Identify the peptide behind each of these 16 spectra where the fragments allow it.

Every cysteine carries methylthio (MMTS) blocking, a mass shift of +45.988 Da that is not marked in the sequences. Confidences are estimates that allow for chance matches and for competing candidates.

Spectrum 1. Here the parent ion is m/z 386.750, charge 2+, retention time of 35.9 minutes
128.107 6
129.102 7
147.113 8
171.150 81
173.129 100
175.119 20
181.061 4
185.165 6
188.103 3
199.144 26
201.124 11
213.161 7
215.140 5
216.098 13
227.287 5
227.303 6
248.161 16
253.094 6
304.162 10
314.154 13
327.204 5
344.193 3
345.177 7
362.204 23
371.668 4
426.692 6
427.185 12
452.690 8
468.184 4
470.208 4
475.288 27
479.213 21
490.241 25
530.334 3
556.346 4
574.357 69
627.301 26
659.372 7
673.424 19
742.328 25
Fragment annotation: y1 (147.113), y2 (248.161), y3 (362.204), y4 (475.288), y5 (574.357), y6 (673.424), b2 (199.144), y1-H2O (129.102), y3-H2O (344.193), y3-NH3 (345.177), y5-H2O (556.346), a2 (171.150), int(VL-CO) (185.165), int(NT-CO) (188.103), int(VL) (213.161), int(NT) (216.098), int(VLN) (327.204)
Best candidate: VVVLNTK (99%)
Bonds covered: 6 of 6
Order not shown by the fragments: none

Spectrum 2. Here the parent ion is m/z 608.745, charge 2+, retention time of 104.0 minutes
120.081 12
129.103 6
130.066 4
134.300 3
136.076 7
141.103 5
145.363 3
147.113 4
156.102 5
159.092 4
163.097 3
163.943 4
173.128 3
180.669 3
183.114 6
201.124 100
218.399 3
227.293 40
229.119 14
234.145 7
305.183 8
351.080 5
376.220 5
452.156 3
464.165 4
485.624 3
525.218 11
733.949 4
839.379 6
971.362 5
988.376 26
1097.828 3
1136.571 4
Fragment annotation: y1 (147.113), y2 (234.145), y3 (305.183), y4 (376.220), y5 (525.218), y8 (839.379), y9 (988.376), b2 (229.119), y1-H2O (129.103), a2 (201.124), int(CSN) (351.080), int(ICSN) (464.165)
Best candidate: DICSNLCAASK (99%)
Bonds covered: 7 of 10
Order not shown by the fragments: D1-I2, S4-L6

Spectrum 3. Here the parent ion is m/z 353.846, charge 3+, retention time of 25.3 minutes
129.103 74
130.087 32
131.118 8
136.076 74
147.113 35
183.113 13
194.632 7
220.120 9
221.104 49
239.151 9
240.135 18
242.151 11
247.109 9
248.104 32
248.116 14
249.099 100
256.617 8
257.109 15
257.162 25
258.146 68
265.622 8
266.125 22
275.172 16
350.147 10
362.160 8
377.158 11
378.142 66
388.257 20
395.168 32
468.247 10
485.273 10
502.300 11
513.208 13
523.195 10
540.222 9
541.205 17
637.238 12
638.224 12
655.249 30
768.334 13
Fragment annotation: y1 (147.113), y2 (275.172), y3 (388.257), y3^2 (194.632), y4 (502.300), b2 (266.125), b3 (395.168), y1-H2O (129.103), y1-NH3 (130.087), y2-H2O (257.162), y2-NH3 (258.146), y4-NH3 (485.273), b2-H2O (248.116), b2-NH3 (249.099), b3-H2O (377.158), b3-NH3 (378.142), b4-H2O (540.222), b4-NH3 (541.205), b5-NH3 (655.249), b6-NH3 (768.334), int(LQ) (242.151), imm(Y) (136.076)
Best candidate: QHEYNLQK (99%)
Bonds covered: 6 of 7
Order not shown by the fragments: Q1-H2

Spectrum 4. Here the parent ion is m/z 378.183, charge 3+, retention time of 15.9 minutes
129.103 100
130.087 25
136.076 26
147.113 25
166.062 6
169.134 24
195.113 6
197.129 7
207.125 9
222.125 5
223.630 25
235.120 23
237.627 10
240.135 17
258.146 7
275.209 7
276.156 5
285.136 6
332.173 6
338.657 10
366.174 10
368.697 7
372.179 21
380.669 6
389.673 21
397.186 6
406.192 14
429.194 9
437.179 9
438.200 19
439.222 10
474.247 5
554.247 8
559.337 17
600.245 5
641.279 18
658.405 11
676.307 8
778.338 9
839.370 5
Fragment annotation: y1 (147.113), y2 (276.156), y3 (439.222), y4 (554.247), y5 (641.279), y6 (778.338), y6^2 (389.673), y7^2 (438.200), b2 (258.146), b7^2 (429.194), y1-H2O (129.103), y1-NH3 (130.087), y6-H2O^2 (380.669), b2-H2O (240.135), b4-H2O (474.247), b4-H2O^2 (237.627), b6-H2O (676.307), b6-H2O^2 (338.657), b7-H2O (839.370), p-H2O^3 (372.179), int(PH-CO) (207.125), int(PH) (235.120), int(PHSD) (437.179), int(PHSDY) (600.245), imm(Y) (136.076)
Best candidate: EKPHSDYEK (90%)
Bonds covered: 7 of 8
Order not shown by the fragments: E1-K2

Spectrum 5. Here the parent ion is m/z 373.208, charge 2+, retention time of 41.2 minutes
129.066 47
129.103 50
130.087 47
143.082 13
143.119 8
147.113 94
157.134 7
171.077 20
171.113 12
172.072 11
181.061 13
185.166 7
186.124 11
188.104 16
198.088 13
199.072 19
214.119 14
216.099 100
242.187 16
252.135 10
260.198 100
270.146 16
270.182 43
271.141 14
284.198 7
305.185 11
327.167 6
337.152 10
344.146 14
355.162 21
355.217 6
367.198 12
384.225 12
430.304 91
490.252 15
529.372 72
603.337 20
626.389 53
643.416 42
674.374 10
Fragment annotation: y1 (147.113), y2 (260.198), y4 (490.252), y5 (603.337), y6 (674.374), b2 (143.082), y1-H2O (129.103), y1-NH3 (130.087), y2-H2O (242.187), int(IDD) (344.146)
Best candidate: AAIDDLK (50%) or AALDDLK (50%)

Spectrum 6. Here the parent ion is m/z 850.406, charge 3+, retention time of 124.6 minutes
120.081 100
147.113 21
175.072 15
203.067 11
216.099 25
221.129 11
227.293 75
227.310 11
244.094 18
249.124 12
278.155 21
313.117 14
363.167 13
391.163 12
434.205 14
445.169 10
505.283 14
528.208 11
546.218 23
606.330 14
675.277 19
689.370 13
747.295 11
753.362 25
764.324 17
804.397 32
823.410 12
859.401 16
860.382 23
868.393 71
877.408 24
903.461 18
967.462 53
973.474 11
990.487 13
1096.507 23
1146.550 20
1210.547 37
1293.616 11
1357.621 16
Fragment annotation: y1 (147.113), y2 (278.155), y4 (505.283), y5 (606.330), y6 (753.362), y7 (868.393), y8 (967.462), y9 (1096.507), y10 (1210.547), y11 (1357.621), b2 (203.067), b4 (445.169), b5 (546.218), b7 (764.324), b8 (877.408), b9 (990.487), y6-CH4SO (689.370), y7-CH4SO (804.397), y8-CH4SO (903.461), y10-CH4SO (1146.550), y11-CH4SO (1293.616), b3-H2O (313.117), b5-H2O (528.208), b6-H2O (675.277), b7-NH3 (747.295), b8-H2O (859.401), b8-NH3 (860.382), b9-NH3 (973.474), a2 (175.072), int(SQ) (216.099), int(TF-CO) (221.129), int(NE) (244.094), int(TF) (249.124), int(NTF) (363.167), int(FNE) (391.163), int(NTFA) (434.205), imm(F) (120.081)
Best candidate: DSQNTFALLTTFNEVDM[Oxidation]TNLMK (90%)
Bonds covered: 16 of 21
Order not shown by the fragments: D1-S2, Q3-N4, F6-A7, N19-L20

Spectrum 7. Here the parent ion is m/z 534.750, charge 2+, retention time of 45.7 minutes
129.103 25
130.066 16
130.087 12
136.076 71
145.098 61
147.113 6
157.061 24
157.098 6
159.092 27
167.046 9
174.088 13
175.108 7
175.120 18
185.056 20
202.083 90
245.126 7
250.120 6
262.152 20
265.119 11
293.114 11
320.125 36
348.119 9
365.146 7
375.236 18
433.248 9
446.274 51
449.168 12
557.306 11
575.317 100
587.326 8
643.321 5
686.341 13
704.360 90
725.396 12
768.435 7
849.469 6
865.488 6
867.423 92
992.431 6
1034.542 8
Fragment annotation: y1 (175.120), y2 (262.152), y3 (375.236), y4 (446.274), y5 (575.317), y6 (704.360), y7 (867.423), b2 (202.083), b3 (365.146), y2-NH3 (245.126), y5-H2O (557.306), b2-NH3 (185.056), b3-NH3 (348.119), a2 (174.088), int(YE-CO) (265.119), int(YE) (293.114), imm(Y) (136.076)
Best candidate: SNYEEALSR (99%)
Bonds covered: 7 of 8
Order not shown by the fragments: S1-N2

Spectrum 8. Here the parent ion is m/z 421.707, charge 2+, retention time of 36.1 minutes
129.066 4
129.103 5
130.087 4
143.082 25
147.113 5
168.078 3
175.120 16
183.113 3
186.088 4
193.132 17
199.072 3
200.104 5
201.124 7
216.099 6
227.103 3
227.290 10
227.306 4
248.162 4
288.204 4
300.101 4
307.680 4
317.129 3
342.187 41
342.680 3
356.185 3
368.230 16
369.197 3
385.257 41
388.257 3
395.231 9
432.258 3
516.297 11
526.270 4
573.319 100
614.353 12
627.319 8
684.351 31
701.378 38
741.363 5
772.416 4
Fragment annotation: y1 (147.113), y2 (248.162), y3 (395.231), y4 (526.270), y5 (627.319), y6 (741.363), b2 (216.099), y1-H2O (129.103), y1-NH3 (130.087), b2-NH3 (199.072)
Best candidate: TNTMFTK (90%)
Bonds covered: 6 of 6
Order not shown by the fragments: none

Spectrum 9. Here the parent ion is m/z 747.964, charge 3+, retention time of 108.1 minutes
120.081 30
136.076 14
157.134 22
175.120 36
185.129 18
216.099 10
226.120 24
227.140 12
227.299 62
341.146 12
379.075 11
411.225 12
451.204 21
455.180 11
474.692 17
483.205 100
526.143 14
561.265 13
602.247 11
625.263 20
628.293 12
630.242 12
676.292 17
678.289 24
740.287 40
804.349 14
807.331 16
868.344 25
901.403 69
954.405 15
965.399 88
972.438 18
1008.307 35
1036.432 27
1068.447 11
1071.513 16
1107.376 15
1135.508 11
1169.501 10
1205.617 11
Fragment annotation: y1 (175.120), y5 (625.263), y6 (740.287), y7 (868.344), y8 (965.399), y8^2 (483.205), y9 (1036.432), y10 (1135.508), b5 (630.242), b8 (1008.307), b9 (1107.376), y5-CH4SO (561.265), y6-CH4SO (676.292), y7-CH4SO (804.349), y8-CH4SO (901.403), y8-CH4SO^2 (451.204), y8-NH3^2 (474.692), y9-CH4SO (972.438), y10-CH4SO (1071.513), a5 (602.247), int(PQ) (226.120), int(PQD) (341.146), int(CND) (379.075), int(FCND) (526.143), imm(F) (120.081), imm(Y) (136.076)
Best candidate: LGCYFCNDVVAPQDSM[Oxidation]TDR (99%)
Bonds covered: 9 of 18
Order not shown by the fragments: L1-F5, C6-D8, S15-D18

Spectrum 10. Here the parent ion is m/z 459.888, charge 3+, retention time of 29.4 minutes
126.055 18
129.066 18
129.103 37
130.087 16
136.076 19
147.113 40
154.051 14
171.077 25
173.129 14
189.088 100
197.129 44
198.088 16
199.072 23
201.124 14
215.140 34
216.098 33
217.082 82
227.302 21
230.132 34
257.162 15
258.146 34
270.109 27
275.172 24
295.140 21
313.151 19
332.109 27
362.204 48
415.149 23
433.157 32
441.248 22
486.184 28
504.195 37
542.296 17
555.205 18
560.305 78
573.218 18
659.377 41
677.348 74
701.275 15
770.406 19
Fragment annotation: y1 (147.113), y2 (275.172), y3 (362.204), y4^2 (230.132), y5 (560.305), y6 (659.377), b2 (217.082), b3 (332.109), b4 (433.157), b5 (504.195), y1-H2O (129.103), y1-NH3 (130.087), y2-H2O (257.162), y2-NH3 (258.146), y4-H2O (441.248), y5-H2O (542.296), y7-NH3 (770.406), b2-H2O (199.072), b4-H2O (415.149), b5-H2O (486.184), b6-H2O (573.218), b7-H2O (701.275), a2 (189.088), int(VT-CO) (173.129), int(SQ-H2O) (198.088), int(VT) (201.124), int(SQ) (216.098), int(PSQ-H2O) (295.140), int(PSQ) (313.151)
Best candidate: SEDTASQVTPSQK (99%)
Bonds covered: 10 of 12
Order not shown by the fragments: S1-E2, S6-Q7

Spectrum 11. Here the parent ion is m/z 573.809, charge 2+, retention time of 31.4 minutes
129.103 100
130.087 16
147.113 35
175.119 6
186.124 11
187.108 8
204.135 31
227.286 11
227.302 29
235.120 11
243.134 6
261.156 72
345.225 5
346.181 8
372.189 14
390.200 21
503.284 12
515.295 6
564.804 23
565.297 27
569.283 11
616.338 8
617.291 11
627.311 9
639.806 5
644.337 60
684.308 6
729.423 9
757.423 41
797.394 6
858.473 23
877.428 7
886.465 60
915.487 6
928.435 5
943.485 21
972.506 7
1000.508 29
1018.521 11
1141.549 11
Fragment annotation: y1 (147.113), y2 (204.135), y3 (261.156), y4 (390.200), y5 (503.284), y9 (877.428), b5 (515.295), b6 (644.337), b7 (757.423), b8 (886.465), b9 (943.485), b10 (1000.508), y1-H2O (129.103), y1-NH3 (130.087), y2-H2O (186.124), y2-NH3 (187.108), y4-H2O (372.189), y10-H2O (972.506), b6-NH3 (627.311), a7 (729.423), a8 (858.473), a9 (915.487), p-H2O^2 (564.804), p-NH3^2 (565.297), int(EL) (243.134)
Best candidate: RLSSAELEGGK (99%)
Bonds covered: 7 of 10
Order not shown by the fragments: R1-L2, S3-A5

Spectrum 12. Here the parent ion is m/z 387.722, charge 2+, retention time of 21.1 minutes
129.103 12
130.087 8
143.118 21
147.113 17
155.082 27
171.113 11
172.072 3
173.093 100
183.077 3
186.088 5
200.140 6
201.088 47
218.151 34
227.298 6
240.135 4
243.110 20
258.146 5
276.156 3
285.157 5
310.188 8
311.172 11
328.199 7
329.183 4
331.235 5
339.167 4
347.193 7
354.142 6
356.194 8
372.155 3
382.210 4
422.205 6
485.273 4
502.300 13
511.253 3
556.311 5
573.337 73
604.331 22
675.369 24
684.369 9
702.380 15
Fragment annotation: y1 (147.113), y2 (276.156), y3 (347.193), y6 (604.331), y7 (675.369), b2 (171.113), b4 (329.183), y1-H2O (129.103), y1-NH3 (130.087), y2-H2O (258.146), b4-H2O (311.172), a2 (143.118), a3 (200.140)
Best candidate: VAGTVAEK (99%)
Bonds covered: 6 of 7
Order not shown by the fragments: G3-T4

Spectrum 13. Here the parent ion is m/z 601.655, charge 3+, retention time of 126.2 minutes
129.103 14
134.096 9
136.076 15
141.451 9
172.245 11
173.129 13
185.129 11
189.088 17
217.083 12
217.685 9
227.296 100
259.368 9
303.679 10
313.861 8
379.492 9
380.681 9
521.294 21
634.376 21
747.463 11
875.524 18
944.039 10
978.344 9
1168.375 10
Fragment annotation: y5 (521.294), y6 (634.376), y7 (747.463), y8 (875.524), b2 (217.083), y1-H2O (129.103), a2 (189.088)
Best candidate: DTLANDGLQQLISSLSK (90%)
Bonds covered: 5 of 16
Order not shown by the fragments: D1-T2, L3-Q9, S13-K17

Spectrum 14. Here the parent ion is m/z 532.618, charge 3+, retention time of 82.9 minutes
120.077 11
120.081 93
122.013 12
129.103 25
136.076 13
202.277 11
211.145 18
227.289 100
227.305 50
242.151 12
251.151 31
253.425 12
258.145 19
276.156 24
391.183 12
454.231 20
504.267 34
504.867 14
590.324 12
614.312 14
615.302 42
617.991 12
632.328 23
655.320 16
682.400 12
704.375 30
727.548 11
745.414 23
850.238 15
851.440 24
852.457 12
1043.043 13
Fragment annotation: y2 (276.156), y3 (391.183), y4 (504.267), y5 (632.328), y6 (745.414), b2 (251.151), b5 (590.324), b6 (704.375), b7 (851.440), y1-H2O (129.103), y2-H2O (258.145), y5-H2O (614.312), y5-NH3 (615.302), int(PL) (211.145), int(LQ) (242.151), int(PLEN) (454.231), imm(F) (120.081)
Best candidate: LHPLENFLQLDEK (99%)
Bonds covered: 8 of 12
Order not shown by the fragments: L1-H2, P3-E5, E12-K13

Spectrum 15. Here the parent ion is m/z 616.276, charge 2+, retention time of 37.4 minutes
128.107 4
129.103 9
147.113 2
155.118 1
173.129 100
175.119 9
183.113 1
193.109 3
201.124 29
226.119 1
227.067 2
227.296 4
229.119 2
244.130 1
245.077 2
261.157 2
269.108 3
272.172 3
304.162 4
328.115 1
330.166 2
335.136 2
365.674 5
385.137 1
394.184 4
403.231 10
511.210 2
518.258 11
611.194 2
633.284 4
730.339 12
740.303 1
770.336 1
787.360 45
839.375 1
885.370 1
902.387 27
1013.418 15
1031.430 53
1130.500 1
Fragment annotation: y1 (175.119), y2 (304.162), y3 (403.231), y4 (518.258), y5 (633.284), y6 (730.339), y6^2 (365.674), y7 (787.360), y7^2 (394.184), y8 (902.387), y9 (1031.430), y10 (1130.500), b2 (201.124), b3 (330.166), y7-NH3 (770.336), y9-H2O (1013.418), b2-H2O (183.113), a2 (173.129), int(ED-H2O) (227.067), int(VE) (229.119), int(ED) (245.077), int(PDD) (328.115), int(DGPD) (385.137)
Best candidate: TVEDGPDDVER (99%)
Bonds covered: 10 of 10
Order not shown by the fragments: none

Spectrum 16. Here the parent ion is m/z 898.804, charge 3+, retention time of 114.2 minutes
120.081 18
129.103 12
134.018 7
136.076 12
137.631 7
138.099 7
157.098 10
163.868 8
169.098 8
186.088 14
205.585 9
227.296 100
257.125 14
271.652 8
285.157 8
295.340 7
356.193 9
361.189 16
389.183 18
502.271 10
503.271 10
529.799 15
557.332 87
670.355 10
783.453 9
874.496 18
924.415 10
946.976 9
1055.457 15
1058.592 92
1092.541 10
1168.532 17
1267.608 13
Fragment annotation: y5 (557.332), y8 (874.496), y10 (1058.592), y10^2 (529.799), b7 (924.415), b8 (1055.457), b9 (1168.532), b10 (1267.608), y1-H2O (129.103), int(VG) (157.098), int(PA) (169.098), int(GQ) (186.088), int(GQA) (257.125), int(VGQ) (285.157), int(VGQA) (356.193), int(PSGF) (389.183), int(PSGFI) (502.271), imm(F) (120.081)
Best candidate: EKFEFENMIVGQAIPSGFIPAIEK (90%)
Bonds covered: 7 of 23
Order not shown by the fragments: E1-N7, G11-I14, P15-S16, G17-I19, P20-K24

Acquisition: The sample material stems from Arabidopsis thaliana. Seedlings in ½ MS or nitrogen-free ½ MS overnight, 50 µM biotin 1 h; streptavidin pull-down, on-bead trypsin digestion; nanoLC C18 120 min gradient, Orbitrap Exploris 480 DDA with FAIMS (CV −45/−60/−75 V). Digestion: trypsin. MS instrument: Orbitrap Exploris 480 | fragmentation: HCD.